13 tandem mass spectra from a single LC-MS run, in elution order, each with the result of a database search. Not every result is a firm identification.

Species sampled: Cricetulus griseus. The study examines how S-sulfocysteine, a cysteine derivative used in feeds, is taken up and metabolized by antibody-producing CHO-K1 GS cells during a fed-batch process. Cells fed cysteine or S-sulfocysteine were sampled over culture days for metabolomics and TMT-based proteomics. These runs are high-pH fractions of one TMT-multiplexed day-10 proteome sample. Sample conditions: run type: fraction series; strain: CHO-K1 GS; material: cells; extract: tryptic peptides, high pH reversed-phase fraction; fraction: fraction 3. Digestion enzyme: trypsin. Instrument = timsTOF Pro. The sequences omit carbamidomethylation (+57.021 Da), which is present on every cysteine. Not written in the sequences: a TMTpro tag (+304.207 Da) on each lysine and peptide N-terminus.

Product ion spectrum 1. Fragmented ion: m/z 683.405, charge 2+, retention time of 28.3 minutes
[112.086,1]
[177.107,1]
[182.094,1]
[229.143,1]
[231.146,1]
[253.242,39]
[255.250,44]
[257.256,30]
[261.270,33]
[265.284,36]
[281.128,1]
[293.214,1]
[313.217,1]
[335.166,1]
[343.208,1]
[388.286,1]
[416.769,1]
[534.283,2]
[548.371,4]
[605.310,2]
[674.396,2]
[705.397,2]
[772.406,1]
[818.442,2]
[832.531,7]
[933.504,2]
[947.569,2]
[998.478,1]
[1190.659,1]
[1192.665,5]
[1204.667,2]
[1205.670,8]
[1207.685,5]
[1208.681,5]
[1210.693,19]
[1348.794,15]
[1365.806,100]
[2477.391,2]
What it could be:
1. NDAGRPK (fair)
Identified fragments:
[112.086,1] "immonium R-NH3"
[177.107,1] "unassigned"
[182.094,1] "unassigned"
[229.143,1] "unassigned"
[231.146,1] "unassigned"
[253.242,39] "unassigned"
[255.250,44] "unassigned"
[257.256,30] "unassigned"
[261.270,33] "unassigned"
[265.284,36] "unassigned"
[281.128,1] "unassigned"
[293.214,1] "unassigned"
[313.217,1] "unassigned"
[335.166,1] "unassigned"
[343.208,1] "unassigned"
[388.286,1] "unassigned"
[416.769,1] "y5^2"
[534.283,2] "b2"
[548.371,4] "y2"
[605.310,2] "unassigned"
[674.396,2] "prec-H2O^2"
[705.397,2] "unassigned"
[772.406,1] "unassigned"
[818.442,2] "b5"
[832.531,7] "y5"
[933.504,2] "unassigned"
[947.569,2] "unassigned"
[998.478,1] "unassigned"
[1190.659,1] "unassigned"
[1192.665,5] "unassigned"
[1204.667,2] "unassigned"
[1205.670,8] "unassigned"
[1207.685,5] "unassigned"
[1208.681,5] "unassigned"
[1210.693,19] "unassigned"
[1348.794,15] "unassigned"
[1365.806,100] "prec"
[2477.391,2] "unassigned"

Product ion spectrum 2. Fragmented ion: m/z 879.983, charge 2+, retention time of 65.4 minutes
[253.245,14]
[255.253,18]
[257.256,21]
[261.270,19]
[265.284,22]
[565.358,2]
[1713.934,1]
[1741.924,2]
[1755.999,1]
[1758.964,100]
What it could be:
1. ATASGNASMVNK (tentative)
Identified fragments:
[253.245,14] "unassigned"
[255.253,18] "unassigned"
[257.256,21] "unassigned"
[261.270,19] "unassigned"
[265.284,22] "unassigned"
[565.358,2] "y2"
[1713.934,1] "unassigned"
[1741.924,2] "unassigned"
[1755.999,1] "unassigned"
[1758.964,100] "prec"

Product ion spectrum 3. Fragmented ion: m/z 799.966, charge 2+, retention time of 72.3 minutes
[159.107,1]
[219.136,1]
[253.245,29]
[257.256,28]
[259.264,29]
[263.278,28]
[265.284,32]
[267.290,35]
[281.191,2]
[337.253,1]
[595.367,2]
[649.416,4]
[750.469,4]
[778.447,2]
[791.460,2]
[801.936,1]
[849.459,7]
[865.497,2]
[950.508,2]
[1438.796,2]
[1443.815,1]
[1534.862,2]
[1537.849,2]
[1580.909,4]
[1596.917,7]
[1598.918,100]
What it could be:
1. TNTLDTPTK (fair)
Identified fragments:
[159.107,1] "unassigned"
[219.136,1] "unassigned"
[253.245,29] "unassigned"
[257.256,28] "unassigned"
[259.264,29] "unassigned"
[263.278,28] "unassigned"
[265.284,32] "unassigned"
[267.290,35] "unassigned"
[281.191,2] "unassigned"
[337.253,1] "unassigned"
[595.367,2] "unassigned"
[649.416,4] "y3"
[750.469,4] "y4"
[778.447,2] "unassigned"
[791.460,2] "prec-NH3^2"
[801.936,1] "unassigned"
[849.459,7] "b5"
[865.497,2] "y5"
[950.508,2] "b6"
[1438.796,2] "unassigned"
[1443.815,1] "unassigned"
[1534.862,2] "unassigned"
[1537.849,2] "unassigned"
[1580.909,4] "unassigned"
[1596.917,7] "unassigned"
[1598.918,100] "prec"

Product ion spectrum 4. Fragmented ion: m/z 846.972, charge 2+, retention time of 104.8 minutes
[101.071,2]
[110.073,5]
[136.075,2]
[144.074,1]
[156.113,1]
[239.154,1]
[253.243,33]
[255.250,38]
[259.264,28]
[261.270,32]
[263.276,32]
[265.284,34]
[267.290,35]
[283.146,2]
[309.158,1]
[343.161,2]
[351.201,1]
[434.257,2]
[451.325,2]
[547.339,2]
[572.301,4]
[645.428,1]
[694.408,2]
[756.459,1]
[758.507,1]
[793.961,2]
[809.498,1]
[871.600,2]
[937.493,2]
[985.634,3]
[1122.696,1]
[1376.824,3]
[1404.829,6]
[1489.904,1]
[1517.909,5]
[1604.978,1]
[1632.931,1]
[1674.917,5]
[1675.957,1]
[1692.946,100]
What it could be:
1. EIFNEYAAK (fair)
Identified fragments:
[101.071,2] "unassigned"
[110.073,5] "unassigned"
[136.075,2] "immonium Y"
[144.074,1] "unassigned"
[156.113,1] "unassigned"
[239.154,1] "unassigned"
[253.243,33] "unassigned"
[255.250,38] "unassigned"
[259.264,28] "unassigned"
[261.270,32] "unassigned"
[263.276,32] "unassigned"
[265.284,34] "unassigned"
[267.290,35] "unassigned"
[283.146,2] "unassigned"
[309.158,1] "unassigned"
[343.161,2] "unassigned"
[351.201,1] "unassigned"
[434.257,2] "b1"
[451.325,2] "y1"
[547.339,2] "b2"
[572.301,4] "unassigned"
[645.428,1] "unassigned"
[694.408,2] "b3"
[756.459,1] "y4"
[758.507,1] "unassigned"
[793.961,2] "unassigned"
[809.498,1] "unassigned"
[871.600,2] "unassigned"
[937.493,2] "b5"
[985.634,3] "unassigned"
[1122.696,1] "unassigned"
[1376.824,3] "unassigned"
[1404.829,6] "unassigned"
[1489.904,1] "unassigned"
[1517.909,5] "unassigned"
[1604.978,1] "unassigned"
[1632.931,1] "unassigned"
[1674.917,5] "unassigned"
[1675.957,1] "unassigned"
[1692.946,100] "prec"

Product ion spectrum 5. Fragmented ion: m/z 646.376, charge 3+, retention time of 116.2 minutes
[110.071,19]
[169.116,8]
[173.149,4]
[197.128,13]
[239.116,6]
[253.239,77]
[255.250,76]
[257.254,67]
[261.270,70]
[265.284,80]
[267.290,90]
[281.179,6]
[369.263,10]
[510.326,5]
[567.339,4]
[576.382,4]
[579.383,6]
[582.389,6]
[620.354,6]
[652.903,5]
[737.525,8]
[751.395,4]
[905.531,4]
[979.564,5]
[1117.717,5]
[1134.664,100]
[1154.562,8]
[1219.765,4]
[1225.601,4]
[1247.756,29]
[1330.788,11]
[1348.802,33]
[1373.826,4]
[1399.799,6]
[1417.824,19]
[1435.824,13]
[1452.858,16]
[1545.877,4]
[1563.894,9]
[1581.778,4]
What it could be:
1. KPANDITSQLEI (firm)
Termini: one end was not made by the enzyme
Order not shown by the fragments: P2-N4, L10-I12
Identified fragments:
[110.071,19] "unassigned"
[169.116,8] "unassigned"
[173.149,4] "unassigned"
[197.128,13] "unassigned"
[239.116,6] "unassigned"
[253.239,77] "unassigned"
[255.250,76] "unassigned"
[257.254,67] "unassigned"
[261.270,70] "unassigned"
[265.284,80] "unassigned"
[267.290,90] "unassigned"
[281.179,6] "unassigned"
[369.263,10] "b1^2"
[510.326,5] "b4^2"
[567.339,4] "unassigned"
[576.382,4] "unassigned"
[579.383,6] "unassigned"
[582.389,6] "unassigned"
[620.354,6] "unassigned"
[652.903,5] "unassigned"
[737.525,8] "b1"
[751.395,4] "unassigned"
[905.531,4] "unassigned"
[979.564,5] "unassigned"
[1117.717,5] "unassigned"
[1134.664,100] "b5"
[1154.562,8] "unassigned"
[1219.765,4] "a6"
[1225.601,4] "unassigned"
[1247.756,29] "b6"
[1330.788,11] "b7-H2O"
[1348.802,33] "b7"
[1373.826,4] "unassigned"
[1399.799,6] "unassigned"
[1417.824,19] "b8-H2O"
[1435.824,13] "b8"
[1452.858,16] "unassigned"
[1545.877,4] "b9-H2O"
[1563.894,9] "b9"
[1581.778,4] "unassigned"

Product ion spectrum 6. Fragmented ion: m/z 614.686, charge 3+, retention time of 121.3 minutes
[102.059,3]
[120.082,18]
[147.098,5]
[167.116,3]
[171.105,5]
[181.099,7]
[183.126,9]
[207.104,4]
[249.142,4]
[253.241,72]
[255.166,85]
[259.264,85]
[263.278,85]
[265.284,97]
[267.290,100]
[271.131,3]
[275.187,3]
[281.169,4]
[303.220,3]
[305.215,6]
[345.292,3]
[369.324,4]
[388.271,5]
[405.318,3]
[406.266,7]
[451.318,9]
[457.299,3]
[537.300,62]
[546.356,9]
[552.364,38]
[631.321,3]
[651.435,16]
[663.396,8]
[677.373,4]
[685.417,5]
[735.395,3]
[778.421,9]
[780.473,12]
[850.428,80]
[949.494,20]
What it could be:
1. TMPTDVLEVTK (firm)
Termini: one end was not made by the enzyme
Order not shown by the fragments: P3-T4
Identified fragments:
[102.059,3] "unassigned"
[120.082,18] "unassigned"
[147.098,5] "unassigned"
[167.116,3] "unassigned"
[171.105,5] "unassigned"
[181.099,7] "unassigned"
[183.126,9] "unassigned"
[207.104,4] "unassigned"
[249.142,4] "unassigned"
[253.241,72] "unassigned"
[255.166,85] "unassigned"
[259.264,85] "unassigned"
[263.278,85] "unassigned"
[265.284,97] "unassigned"
[267.290,100] "unassigned"
[271.131,3] "unassigned"
[275.187,3] "unassigned"
[281.169,4] "unassigned"
[303.220,3] "unassigned"
[305.215,6] "whole tag"
[345.292,3] "unassigned"
[369.324,4] "unassigned"
[388.271,5] "unassigned"
[405.318,3] "unassigned"
[406.266,7] "b1"
[451.318,9] "y1"
[457.299,3] "unassigned"
[537.300,62] "b2"
[546.356,9] "unassigned"
[552.364,38] "y2"
[631.321,3] "unassigned"
[651.435,16] "y3"
[663.396,8] "unassigned"
[677.373,4] "unassigned"
[685.417,5] "unassigned"
[735.395,3] "b4"
[778.421,9] "unassigned"
[780.473,12] "y4"
[850.428,80] "b5"
[949.494,20] "b6"

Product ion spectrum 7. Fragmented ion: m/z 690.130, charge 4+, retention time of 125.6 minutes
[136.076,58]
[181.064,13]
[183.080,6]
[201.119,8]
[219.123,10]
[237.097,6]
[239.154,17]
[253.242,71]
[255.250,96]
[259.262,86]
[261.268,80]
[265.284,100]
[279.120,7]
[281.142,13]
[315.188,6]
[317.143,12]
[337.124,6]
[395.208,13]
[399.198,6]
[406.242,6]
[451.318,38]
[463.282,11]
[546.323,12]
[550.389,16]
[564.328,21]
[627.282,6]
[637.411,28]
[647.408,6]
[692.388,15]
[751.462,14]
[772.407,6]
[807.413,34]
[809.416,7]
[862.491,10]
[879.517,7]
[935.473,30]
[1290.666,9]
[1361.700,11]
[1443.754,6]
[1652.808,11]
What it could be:
1. TGTQDQIQNAQYLLQNSVK (firm)
Termini: one end was not made by the enzyme
Order not shown by the fragments: T1-G2, I7-N9, Q11-Y12
Identified fragments:
[136.076,58] "immonium Y"
[181.064,13] "unassigned"
[183.080,6] "unassigned"
[201.119,8] "unassigned"
[219.123,10] "unassigned"
[237.097,6] "unassigned"
[239.154,17] "unassigned"
[253.242,71] "unassigned"
[255.250,96] "unassigned"
[259.262,86] "unassigned"
[261.268,80] "unassigned"
[265.284,100] "unassigned"
[279.120,7] "unassigned"
[281.142,13] "unassigned"
[315.188,6] "unassigned"
[317.143,12] "unassigned"
[337.124,6] "unassigned"
[395.208,13] "unassigned"
[399.198,6] "unassigned"
[406.242,6] "unassigned"
[451.318,38] "y1"
[463.282,11] "b2"
[546.323,12] "b3-H2O"
[550.389,16] "y2"
[564.328,21] "b3"
[627.282,6] "unassigned"
[637.411,28] "y3"
[647.408,6] "unassigned"
[692.388,15] "b4"
[751.462,14] "y4"
[772.407,6] "unassigned"
[807.413,34] "b5"
[809.416,7] "unassigned"
[862.491,10] "y5-NH3"
[879.517,7] "y5"
[935.473,30] "b6"
[1290.666,9] "b9"
[1361.700,11] "b10"
[1443.754,6] "unassigned"
[1652.808,11] "b12"

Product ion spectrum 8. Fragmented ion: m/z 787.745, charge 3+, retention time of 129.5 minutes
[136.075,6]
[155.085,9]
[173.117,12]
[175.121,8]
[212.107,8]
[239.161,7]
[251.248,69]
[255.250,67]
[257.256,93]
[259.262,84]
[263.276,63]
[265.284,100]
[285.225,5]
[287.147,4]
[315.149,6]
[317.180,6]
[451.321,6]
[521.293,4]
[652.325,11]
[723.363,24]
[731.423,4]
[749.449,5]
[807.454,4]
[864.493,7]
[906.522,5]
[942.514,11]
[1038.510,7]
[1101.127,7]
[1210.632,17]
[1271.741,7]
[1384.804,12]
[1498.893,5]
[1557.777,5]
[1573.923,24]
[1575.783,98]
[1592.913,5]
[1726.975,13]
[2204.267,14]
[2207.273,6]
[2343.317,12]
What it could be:
1. SEMAVSELPGNPNAVWTVR (good)
Termini: one end was not made by the enzyme
Order not shown by the fragments: S1-E2, V5-E7, P9-N11, P12-N13, A14-V18
Identified fragments:
[136.075,6] "unassigned"
[155.085,9] "unassigned"
[173.117,12] "unassigned"
[175.121,8] "y1"
[212.107,8] "unassigned"
[239.161,7] "unassigned"
[251.248,69] "unassigned"
[255.250,67] "unassigned"
[257.256,93] "unassigned"
[259.262,84] "unassigned"
[263.276,63] "unassigned"
[265.284,100] "unassigned"
[285.225,5] "unassigned"
[287.147,4] "unassigned"
[315.149,6] "unassigned"
[317.180,6] "unassigned"
[451.321,6] "unassigned"
[521.293,4] "b2"
[652.325,11] "b3"
[723.363,24] "b4"
[731.423,4] "y6"
[749.449,5] "unassigned"
[807.454,4] "unassigned"
[864.493,7] "unassigned"
[906.522,5] "unassigned"
[942.514,11] "y8"
[1038.510,7] "b7"
[1101.127,7] "unassigned"
[1210.632,17] "y11"
[1271.741,7] "unassigned"
[1384.804,12] "unassigned"
[1498.893,5] "unassigned"
[1557.777,5] "unassigned"
[1573.923,24] "unassigned"
[1575.783,98] "unassigned"
[1592.913,5] "unassigned"
[1726.975,13] "unassigned"
[2204.267,14] "unassigned"
[2207.273,6] "unassigned"
[2343.317,12] "unassigned"

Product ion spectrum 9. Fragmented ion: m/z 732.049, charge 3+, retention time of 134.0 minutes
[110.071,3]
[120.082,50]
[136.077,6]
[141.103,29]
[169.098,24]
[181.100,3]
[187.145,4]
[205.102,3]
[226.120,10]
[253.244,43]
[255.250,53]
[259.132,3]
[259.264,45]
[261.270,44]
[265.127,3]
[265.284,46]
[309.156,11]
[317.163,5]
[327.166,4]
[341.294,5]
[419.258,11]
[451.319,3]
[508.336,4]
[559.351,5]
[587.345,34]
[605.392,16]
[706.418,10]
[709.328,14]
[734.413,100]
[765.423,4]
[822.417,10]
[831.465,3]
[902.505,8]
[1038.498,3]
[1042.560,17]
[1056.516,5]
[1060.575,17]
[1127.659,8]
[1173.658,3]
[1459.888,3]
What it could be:
1. SSDDLFSLPYCPGK (good)
Termini: one end was not made by the enzyme
Order not shown by the fragments: S1-D4, F6-S7, L8-Y10
Identified fragments:
[110.071,3] "unassigned"
[120.082,50] "immonium F"
[136.077,6] "immonium Y"
[141.103,29] "unassigned"
[169.098,24] "unassigned"
[181.100,3] "unassigned"
[187.145,4] "unassigned"
[205.102,3] "unassigned"
[226.120,10] "unassigned"
[253.244,43] "unassigned"
[255.250,53] "unassigned"
[259.132,3] "unassigned"
[259.264,45] "unassigned"
[261.270,44] "unassigned"
[265.127,3] "unassigned"
[265.284,46] "unassigned"
[309.156,11] "unassigned"
[317.163,5] "unassigned"
[327.166,4] "unassigned"
[341.294,5] "unassigned"
[419.258,11] "unassigned"
[451.319,3] "y1"
[508.336,4] "y2"
[559.351,5] "unassigned"
[587.345,34] "unassigned"
[605.392,16] "y3"
[706.418,10] "unassigned"
[709.328,14] "b4"
[734.413,100] "unassigned"
[765.423,4] "y4"
[822.417,10] "b5"
[831.465,3] "unassigned"
[902.505,8] "unassigned"
[1038.498,3] "b7-H2O"
[1042.560,17] "unassigned"
[1056.516,5] "b7"
[1060.575,17] "unassigned"
[1127.659,8] "unassigned"
[1173.658,3] "unassigned"
[1459.888,3] "unassigned"

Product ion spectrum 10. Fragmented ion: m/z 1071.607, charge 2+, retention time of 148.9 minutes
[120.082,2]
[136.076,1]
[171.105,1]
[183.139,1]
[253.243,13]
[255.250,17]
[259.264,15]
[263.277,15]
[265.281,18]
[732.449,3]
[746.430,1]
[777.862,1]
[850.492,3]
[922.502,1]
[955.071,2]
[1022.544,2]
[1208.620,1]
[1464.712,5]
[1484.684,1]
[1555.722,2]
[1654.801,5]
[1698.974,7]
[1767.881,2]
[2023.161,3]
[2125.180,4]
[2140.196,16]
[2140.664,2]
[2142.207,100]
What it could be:
1. VNIDFEPFKPINT (fair)
Identified fragments:
[120.082,2] "immonium F"
[136.076,1] "unassigned"
[171.105,1] "unassigned"
[183.139,1] "unassigned"
[253.243,13] "unassigned"
[255.250,17] "unassigned"
[259.264,15] "unassigned"
[263.277,15] "unassigned"
[265.281,18] "unassigned"
[732.449,3] "unassigned"
[746.430,1] "b4"
[777.862,1] "unassigned"
[850.492,3] "unassigned"
[922.502,1] "unassigned"
[955.071,2] "b11^2"
[1022.544,2] "b6"
[1208.620,1] "unassigned"
[1464.712,5] "unassigned"
[1484.684,1] "unassigned"
[1555.722,2] "unassigned"
[1654.801,5] "unassigned"
[1698.974,7] "b9"
[1767.881,2] "unassigned"
[2023.161,3] "b12"
[2125.180,4] "unassigned"
[2140.196,16] "unassigned"
[2140.664,2] "unassigned"
[2142.207,100] "prec"

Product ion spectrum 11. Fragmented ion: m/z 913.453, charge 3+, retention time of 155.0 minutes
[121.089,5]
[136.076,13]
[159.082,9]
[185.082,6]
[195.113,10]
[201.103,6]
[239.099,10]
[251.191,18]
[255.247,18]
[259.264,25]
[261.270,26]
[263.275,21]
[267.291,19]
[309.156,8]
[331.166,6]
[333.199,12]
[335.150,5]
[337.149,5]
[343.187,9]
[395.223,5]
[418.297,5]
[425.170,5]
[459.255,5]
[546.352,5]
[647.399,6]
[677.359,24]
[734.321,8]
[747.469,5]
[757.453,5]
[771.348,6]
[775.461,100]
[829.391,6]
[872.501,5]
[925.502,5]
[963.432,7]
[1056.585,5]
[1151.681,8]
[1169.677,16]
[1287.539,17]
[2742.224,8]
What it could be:
1. LQTQPPSLPGQPPMYSGTIDCF (good)
Termini: one end was not made by the enzyme
Order not shown by the fragments: P6-S7, P9-Q11, P12-F22
Identified fragments:
[121.089,5] "unassigned"
[136.076,13] "immonium Y"
[159.082,9] "unassigned"
[185.082,6] "unassigned"
[195.113,10] "unassigned"
[201.103,6] "unassigned"
[239.099,10] "unassigned"
[251.191,18] "unassigned"
[255.247,18] "unassigned"
[259.264,25] "unassigned"
[261.270,26] "unassigned"
[263.275,21] "unassigned"
[267.291,19] "unassigned"
[309.156,8] "unassigned"
[331.166,6] "unassigned"
[333.199,12] "unassigned"
[335.150,5] "unassigned"
[337.149,5] "unassigned"
[343.187,9] "unassigned"
[395.223,5] "PPSL internal"
[418.297,5] "b1"
[425.170,5] "unassigned"
[459.255,5] "unassigned"
[546.352,5] "b2"
[647.399,6] "b3"
[677.359,24] "unassigned"
[734.321,8] "unassigned"
[747.469,5] "unassigned"
[757.453,5] "b4-H2O"
[771.348,6] "unassigned"
[775.461,100] "b4"
[829.391,6] "unassigned"
[872.501,5] "b5"
[925.502,5] "unassigned"
[963.432,7] "unassigned"
[1056.585,5] "b7"
[1151.681,8] "b8-H2O"
[1169.677,16] "b8"
[1287.539,17] "y11"
[2742.224,8] "unassigned"

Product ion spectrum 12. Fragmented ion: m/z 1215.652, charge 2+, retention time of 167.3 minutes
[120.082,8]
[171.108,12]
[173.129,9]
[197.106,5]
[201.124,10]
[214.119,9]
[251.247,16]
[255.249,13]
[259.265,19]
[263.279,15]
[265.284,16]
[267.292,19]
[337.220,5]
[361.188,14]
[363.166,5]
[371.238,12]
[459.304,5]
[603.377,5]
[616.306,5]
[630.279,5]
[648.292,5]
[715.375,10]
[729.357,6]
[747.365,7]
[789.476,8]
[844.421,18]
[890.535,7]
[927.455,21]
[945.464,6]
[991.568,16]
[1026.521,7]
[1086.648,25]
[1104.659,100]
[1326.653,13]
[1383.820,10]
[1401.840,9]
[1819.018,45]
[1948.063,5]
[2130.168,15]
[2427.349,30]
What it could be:
1. LGQSVTTIPTVGFNVETVTY (good)
Termini: one end was not made by the enzyme
Order not shown by the fragments: L1-Q3, S4-V5, P9-V11, G12-V15, T17-Y20
Identified fragments:
[120.082,8] "immonium F"
[171.108,12] "unassigned"
[173.129,9] "VT-CO internal"
[197.106,5] "unassigned"
[201.124,10] "VT internal"
[214.119,9] "NV internal"
[251.247,16] "unassigned"
[255.249,13] "unassigned"
[259.265,19] "unassigned"
[263.279,15] "unassigned"
[265.284,16] "unassigned"
[267.292,19] "unassigned"
[337.220,5] "unassigned"
[361.188,14] "FNV internal"
[363.166,5] "unassigned"
[371.238,12] "unassigned"
[459.304,5] "unassigned"
[603.377,5] "b3"
[616.306,5] "PTVGFN internal"
[630.279,5] "unassigned"
[648.292,5] "unassigned"
[715.375,10] "unassigned"
[729.357,6] "unassigned"
[747.365,7] "unassigned"
[789.476,8] "b5"
[844.421,18] "unassigned"
[890.535,7] "b6"
[927.455,21] "unassigned"
[945.464,6] "unassigned"
[991.568,16] "b7"
[1026.521,7] "unassigned"
[1086.648,25] "b8-H2O"
[1104.659,100] "b8"
[1326.653,13] "y12"
[1383.820,10] "b11-H2O"
[1401.840,9] "b11"
[1819.018,45] "b15"
[1948.063,5] "b16"
[2130.168,15] "b18-H2O"
[2427.349,30] "unassigned"

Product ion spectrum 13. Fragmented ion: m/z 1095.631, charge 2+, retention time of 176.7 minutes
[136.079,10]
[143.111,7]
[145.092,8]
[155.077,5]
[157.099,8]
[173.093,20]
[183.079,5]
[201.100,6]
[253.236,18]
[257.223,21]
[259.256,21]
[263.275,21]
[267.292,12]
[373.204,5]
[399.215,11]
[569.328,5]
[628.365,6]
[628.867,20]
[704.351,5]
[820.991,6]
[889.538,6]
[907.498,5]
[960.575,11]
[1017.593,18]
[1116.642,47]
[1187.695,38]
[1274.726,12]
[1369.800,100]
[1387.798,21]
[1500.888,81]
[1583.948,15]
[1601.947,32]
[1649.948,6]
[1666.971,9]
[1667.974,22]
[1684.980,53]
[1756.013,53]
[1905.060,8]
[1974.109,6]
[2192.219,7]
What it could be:
1. TALLDAAGVASLLTTAEAVV (firm)
Termini: one end was not made by the enzyme
Order not shown by the fragments: T1-A6, T15-A18
Identified fragments:
[136.079,10] "unassigned"
[143.111,7] "unassigned"
[145.092,8] "unassigned"
[155.077,5] "unassigned"
[157.099,8] "GV internal"
[173.093,20] "TA internal"
[183.079,5] "unassigned"
[201.100,6] "unassigned"
[253.236,18] "unassigned"
[257.223,21] "unassigned"
[259.256,21] "unassigned"
[263.275,21] "unassigned"
[267.292,12] "unassigned"
[373.204,5] "unassigned"
[399.215,11] "unassigned"
[569.328,5] "unassigned"
[628.365,6] "unassigned"
[628.867,20] "unassigned"
[704.351,5] "unassigned"
[820.991,6] "unassigned"
[889.538,6] "b6"
[907.498,5] "unassigned"
[960.575,11] "b7"
[1017.593,18] "b8"
[1116.642,47] "b9"
[1187.695,38] "b10"
[1274.726,12] "b11"
[1369.800,100] "b12-H2O"
[1387.798,21] "b12"
[1500.888,81] "b13"
[1583.948,15] "b14-H2O"
[1601.947,32] "b14"
[1649.948,6] "unassigned"
[1666.971,9] "unassigned"
[1667.974,22] "unassigned"
[1684.980,53] "b15-H2O"
[1756.013,53] "b16-H2O"
[1905.060,8] "unassigned"
[1974.109,6] "b18"
[2192.219,7] "unassigned"